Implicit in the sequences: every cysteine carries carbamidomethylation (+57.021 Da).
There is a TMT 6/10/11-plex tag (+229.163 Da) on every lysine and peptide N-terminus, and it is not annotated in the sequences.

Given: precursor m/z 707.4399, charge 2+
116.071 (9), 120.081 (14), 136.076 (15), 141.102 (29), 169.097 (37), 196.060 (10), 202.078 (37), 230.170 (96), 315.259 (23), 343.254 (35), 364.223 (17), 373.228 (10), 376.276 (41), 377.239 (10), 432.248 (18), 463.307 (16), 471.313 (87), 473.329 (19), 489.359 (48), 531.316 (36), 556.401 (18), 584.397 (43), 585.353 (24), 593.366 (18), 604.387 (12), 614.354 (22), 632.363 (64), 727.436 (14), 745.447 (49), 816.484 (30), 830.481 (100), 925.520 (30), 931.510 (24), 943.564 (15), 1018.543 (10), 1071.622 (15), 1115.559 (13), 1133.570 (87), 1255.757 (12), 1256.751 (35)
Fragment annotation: 376.276 y1 +K; 489.359 y2 +I; 604.387 y3 +D; 830.481 y5 +PE; 943.564 y6 +I; 1071.622 y7 +Q; 343.254 b1 +I; 471.313 b2 +Q; 584.397 b3 +I; 925.520 b6 +PED; 315.259 a1; 556.401 a3; 230.170 whole tag
Possible peptides: {"IQIPEDIK": "confident, 99%"}
Modified residues: only the fixed ones; Explained intensity: 45%; Cleavages seen: 6 of 7; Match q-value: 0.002; Precursor neutral mass: 1412.865 Da; Residues whose order the peaks leave open: P4-E5

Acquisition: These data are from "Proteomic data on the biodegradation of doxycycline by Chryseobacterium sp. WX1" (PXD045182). The sample derives from Chryseobacterium sp. P567. Sample conditions: strain: WX1; material: cells; time: 24 h; medium: doxycycline degradation medium. Protease: trypsin. Fragmentation by HCD; spectra measured on Orbitrap Exploris 480.